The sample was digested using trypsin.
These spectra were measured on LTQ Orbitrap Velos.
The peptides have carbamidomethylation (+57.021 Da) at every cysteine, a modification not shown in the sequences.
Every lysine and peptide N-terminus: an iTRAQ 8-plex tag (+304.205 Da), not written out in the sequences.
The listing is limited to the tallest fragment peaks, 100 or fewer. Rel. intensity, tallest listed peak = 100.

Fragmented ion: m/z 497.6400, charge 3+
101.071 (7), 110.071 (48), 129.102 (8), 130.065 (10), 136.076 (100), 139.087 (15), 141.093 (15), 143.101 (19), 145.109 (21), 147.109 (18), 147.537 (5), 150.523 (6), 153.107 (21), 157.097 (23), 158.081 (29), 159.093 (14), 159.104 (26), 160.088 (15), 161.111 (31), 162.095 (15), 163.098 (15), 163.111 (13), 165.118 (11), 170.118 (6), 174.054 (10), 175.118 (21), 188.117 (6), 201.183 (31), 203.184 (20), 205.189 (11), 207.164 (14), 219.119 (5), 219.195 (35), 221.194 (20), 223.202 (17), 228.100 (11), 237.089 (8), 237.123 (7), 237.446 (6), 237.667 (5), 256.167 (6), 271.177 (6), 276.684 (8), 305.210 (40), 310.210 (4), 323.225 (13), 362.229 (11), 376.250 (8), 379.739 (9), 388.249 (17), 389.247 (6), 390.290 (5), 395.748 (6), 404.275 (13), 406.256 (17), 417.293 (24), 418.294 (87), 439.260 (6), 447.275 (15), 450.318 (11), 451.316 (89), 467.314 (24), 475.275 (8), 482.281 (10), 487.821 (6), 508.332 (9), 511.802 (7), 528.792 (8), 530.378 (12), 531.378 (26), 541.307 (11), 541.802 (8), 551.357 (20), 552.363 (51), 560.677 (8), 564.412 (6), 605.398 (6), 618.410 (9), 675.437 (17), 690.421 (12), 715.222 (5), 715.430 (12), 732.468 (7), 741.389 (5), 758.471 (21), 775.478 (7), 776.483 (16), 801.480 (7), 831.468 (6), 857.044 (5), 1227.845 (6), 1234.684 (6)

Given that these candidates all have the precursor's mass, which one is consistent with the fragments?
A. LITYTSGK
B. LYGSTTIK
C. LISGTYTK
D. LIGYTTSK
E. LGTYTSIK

Best fit: C
b and y ions that find a matching peak: 4 for A, 3 for B, 9 for C, 3 for D and 3 for E.

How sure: very high
What each peak is: 136.076: imm Y; 276.684: y2^2; 305.210: whole tag; 418.294: b1; 451.316: y1; 528.792: y7-NH3^2; 531.378: b2; 552.363: y2; 618.410: b3; 675.437: b4; 715.430: y3; 758.471: b5-H2O; 776.483: b5